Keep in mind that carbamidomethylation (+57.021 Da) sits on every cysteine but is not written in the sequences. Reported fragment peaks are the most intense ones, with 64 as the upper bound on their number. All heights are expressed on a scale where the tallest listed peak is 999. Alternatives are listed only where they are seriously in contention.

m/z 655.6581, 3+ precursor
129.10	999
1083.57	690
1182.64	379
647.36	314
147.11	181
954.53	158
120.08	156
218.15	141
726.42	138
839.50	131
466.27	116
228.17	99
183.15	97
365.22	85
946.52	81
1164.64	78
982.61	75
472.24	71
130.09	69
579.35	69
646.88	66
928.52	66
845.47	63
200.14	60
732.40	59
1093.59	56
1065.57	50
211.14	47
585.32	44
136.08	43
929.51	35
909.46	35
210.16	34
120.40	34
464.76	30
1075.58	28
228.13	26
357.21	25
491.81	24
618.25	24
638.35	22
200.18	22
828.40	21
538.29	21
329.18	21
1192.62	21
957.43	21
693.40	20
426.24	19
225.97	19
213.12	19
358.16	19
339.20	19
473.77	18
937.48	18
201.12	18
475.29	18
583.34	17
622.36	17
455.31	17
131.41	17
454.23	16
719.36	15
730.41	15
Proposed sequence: HTYDTPLEVSEAFGSAIK
Assignment confidence: 85%
Competing matches: none found
PTMs: none
Molecular formula: C88H133N21O30
Theoretical neutral mass: 1963.9527 Da
Mass error: -0.1 ppm
Share of listed intensity explained: 30%
Bond coverage: 9 of 17
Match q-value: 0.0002
Interpreted peaks:
| m/z | ion |
|---|---|
| 147.11 | y1 |
| 475.29 | y5 |
| 622.36 | y6 |
| 693.40 | y7 |
| 909.46 | y9 |
| 618.25 | b5 |
| 358.16 | b6(2+) |
| 828.40 | b7 |
| 957.43 | b8 |
| 129.10 | y1-H2O |
| 130.09 | y1-NH3 |
| 201.12 | y4-NH3(2+) |
| 120.08 | imm(F) |
| 136.08 | imm(Y) |
Likely interfering peptide: KVEDLFLTFAK (2+), giving y2 218.15, b2 228.17, b3 357.21, y3 365.22, y4 466.27, b4 472.24, y5 579.35, b5 585.32, y6 726.42, y7 839.50, b7 845.47, b8 946.52, y8 954.53, y9 1083.57, b9 1093.59, y10 1182.64

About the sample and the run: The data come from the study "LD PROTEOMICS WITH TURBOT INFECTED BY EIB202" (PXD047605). This one is from Scophthalmus maximus. Recorded for this sample: material: liver lipid droplets; time: 48 hours post-injection; treatment: PBS injection (control). Digestion: trypsin. Acquired on Q Exactive HF with HCD.